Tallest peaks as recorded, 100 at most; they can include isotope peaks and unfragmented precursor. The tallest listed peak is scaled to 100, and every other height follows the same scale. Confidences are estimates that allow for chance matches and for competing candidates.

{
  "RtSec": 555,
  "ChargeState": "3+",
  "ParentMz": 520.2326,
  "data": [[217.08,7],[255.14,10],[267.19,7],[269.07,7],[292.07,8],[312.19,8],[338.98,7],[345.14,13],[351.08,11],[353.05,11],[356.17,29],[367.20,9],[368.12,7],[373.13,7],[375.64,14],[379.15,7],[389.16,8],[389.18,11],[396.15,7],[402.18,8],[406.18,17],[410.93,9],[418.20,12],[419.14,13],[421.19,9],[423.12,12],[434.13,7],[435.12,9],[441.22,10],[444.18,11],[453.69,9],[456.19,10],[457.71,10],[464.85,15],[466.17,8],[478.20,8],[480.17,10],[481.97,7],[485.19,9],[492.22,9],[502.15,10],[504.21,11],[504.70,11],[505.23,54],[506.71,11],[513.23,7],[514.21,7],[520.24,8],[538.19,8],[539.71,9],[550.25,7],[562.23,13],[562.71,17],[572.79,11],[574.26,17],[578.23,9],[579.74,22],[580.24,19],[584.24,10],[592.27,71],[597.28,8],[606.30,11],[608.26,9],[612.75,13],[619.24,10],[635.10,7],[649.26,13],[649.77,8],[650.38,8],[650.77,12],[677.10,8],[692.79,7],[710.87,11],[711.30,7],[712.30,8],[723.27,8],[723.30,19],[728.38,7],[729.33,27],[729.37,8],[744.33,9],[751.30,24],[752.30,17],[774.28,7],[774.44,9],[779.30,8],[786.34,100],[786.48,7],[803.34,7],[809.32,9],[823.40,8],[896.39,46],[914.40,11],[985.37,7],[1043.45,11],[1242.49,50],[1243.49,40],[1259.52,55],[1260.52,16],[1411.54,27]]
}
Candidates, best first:
1. IWTDEQGHSSNER: 0.99
Modifications: none | Chemical formula: C64H95N21O25 | Theoretical neutral mass: 1557.6808 Da | Cleavages seen: 11 of 12 | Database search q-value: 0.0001 | Stretches of unproven order: N11-E12
Assigned peaks: [(217.08, "int TD"), (373.13, "int DEQ"), (418.20, "y(3)"), (457.71, "y(8)²⁺"), (505.23, "y(4)"), (513.23, "y(9)-H2O²⁺"), (562.23, "b(10)-H2O²⁺"), (574.26, "y(5)-H2O"), (579.74, "y(10)²⁺"), (580.24, "y(10)²⁺ M+1"), (592.27, "y(5)"), (692.79, "b(12)²⁺"), (711.30, "y(6)-H2O"), (712.30, "y(6)-NH3"), (723.30, "y(12)²⁺"), (729.33, "y(6)"), (786.34, "y(7)"), (896.39, "y(8)-H2O"), (914.40, "y(8)"), (1043.45, "y(9)"), (1242.49, "y(11)-NH3"), (1243.49, "y(11)-NH3 M+1"), (1259.52, "y(11)"), (1260.52, "y(11) M+1")]

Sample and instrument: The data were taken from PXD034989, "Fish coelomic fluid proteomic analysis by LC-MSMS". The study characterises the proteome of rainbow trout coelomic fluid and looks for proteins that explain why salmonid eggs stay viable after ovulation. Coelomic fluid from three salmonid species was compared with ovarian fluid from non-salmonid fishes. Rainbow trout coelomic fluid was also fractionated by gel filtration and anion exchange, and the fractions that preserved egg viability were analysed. The proteins had been digested by trypsin. The spectra were recorded on timsTOF Pro.